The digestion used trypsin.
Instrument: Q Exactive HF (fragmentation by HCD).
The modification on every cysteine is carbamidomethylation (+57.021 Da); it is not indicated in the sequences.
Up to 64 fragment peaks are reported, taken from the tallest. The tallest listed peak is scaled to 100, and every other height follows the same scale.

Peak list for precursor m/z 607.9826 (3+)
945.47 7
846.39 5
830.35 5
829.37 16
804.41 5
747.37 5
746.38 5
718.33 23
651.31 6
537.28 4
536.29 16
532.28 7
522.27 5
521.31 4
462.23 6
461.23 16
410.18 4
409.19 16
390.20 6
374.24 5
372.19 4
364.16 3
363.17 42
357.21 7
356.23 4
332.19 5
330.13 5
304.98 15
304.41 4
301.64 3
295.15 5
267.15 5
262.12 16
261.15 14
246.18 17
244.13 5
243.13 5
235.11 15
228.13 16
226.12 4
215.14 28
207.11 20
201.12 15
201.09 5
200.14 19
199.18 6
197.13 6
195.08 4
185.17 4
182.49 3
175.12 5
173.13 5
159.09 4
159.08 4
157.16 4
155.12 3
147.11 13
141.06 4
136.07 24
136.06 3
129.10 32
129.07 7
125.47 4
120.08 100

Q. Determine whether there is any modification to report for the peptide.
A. Nope.

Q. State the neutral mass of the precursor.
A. 1820.926 Da, which is the difference m/z − 1.00728 multiplied by 3.

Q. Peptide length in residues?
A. A total of 16 residues.

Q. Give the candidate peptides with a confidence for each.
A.
  EIFFNILVQGAEEANK	99%

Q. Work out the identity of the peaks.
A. 120.08 immonium F, 129.10 y1-H2O+, 215.14 a2+, 718.33 y7+, 461.23 y4+, 409.19 int(FFN), 829.37 y8-NH3+, 261.15 y2+, 147.11 y1+, 945.47 y9+, 651.31 b5+, 390.20 b3+, 243.13 b2+, 332.19 y3+, 846.39 y8+, 522.27 int(IFFN), 747.37 b6-NH3+, 746.38 b6-H2O+, 244.13 y2-NH3+, 372.19 b3-H2O+, 537.28 b4+

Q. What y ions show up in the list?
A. y1, y2, y3, y4, y7, y8 and y9.

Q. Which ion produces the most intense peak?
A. The m/z 120.08 peak is immonium F, meaning the immonium ion of phenylalanine.